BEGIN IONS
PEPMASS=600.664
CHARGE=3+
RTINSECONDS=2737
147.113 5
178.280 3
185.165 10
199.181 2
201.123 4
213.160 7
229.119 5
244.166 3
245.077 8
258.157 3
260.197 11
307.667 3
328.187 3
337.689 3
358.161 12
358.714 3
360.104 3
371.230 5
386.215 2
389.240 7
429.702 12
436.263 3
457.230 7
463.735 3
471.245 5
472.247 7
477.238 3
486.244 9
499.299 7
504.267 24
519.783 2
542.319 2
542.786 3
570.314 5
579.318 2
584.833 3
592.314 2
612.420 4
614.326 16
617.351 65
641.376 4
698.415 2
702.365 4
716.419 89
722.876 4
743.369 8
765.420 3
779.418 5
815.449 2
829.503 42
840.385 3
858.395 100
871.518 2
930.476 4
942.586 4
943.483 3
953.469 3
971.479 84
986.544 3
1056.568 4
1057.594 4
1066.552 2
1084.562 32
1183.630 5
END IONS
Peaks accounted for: y1+ +K = 147.113; y2+ +L = 260.197; y3+ +E = 389.240; y4+ +D = 504.267; y5+ +L = 617.351; y6+ +V = 716.419; y6++ = 358.714; y7+ +L = 829.503; y8+ +L = 942.586; b2+ +TR = 258.157; b3+ +Q = 386.215; b4+ +L = 499.299; b5+ +D = 614.326; b5++ = 307.667; b6+ +E = 743.369; b7+ +D = 858.395; b7++ = 429.702; b8+ +L = 971.479; b8++ = 486.244; b9+ +L = 1084.562; b9++ = 542.786; b10+ +V = 1183.630; y3-H2O+ = 371.230; y6-H2O+ = 698.415; y10-H2O++ = 584.833; b7-H2O+ = 840.385; b8-H2O+ = 953.469; b8-H2O++ = 477.238; b9-H2O+ = 1066.552; a8+ = 943.483; a9+ = 1056.568; internal-LV-CO = 185.165; internal-LD-CO = 201.123; internal-LV = 213.160; internal-LD = 229.119; internal-DE = 245.077; internal-VLD = 328.187; internal-LDE = 358.161; internal-DED = 360.104; internal-VLDE = 457.230; internal-EDLL = 471.245
Candidate sequences:
1) TRQLDEDLLVLDELK, probability 0.99
Chemical formula: C78H134N20O28
Explained intensity: 89%
Cleavages seen: 13 of 14
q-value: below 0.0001
Order taken from the database: T1-R2

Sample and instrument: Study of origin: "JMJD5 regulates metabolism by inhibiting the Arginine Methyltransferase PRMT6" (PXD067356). Organisms in this study: Homo sapiens and Mus musculus. Sample conditions: genotype: JMJD5 wild type. The digest was prepared with trypsin. Peptides were fragmented with HCD and the spectra were recorded on Orbitrap Fusion Lumos.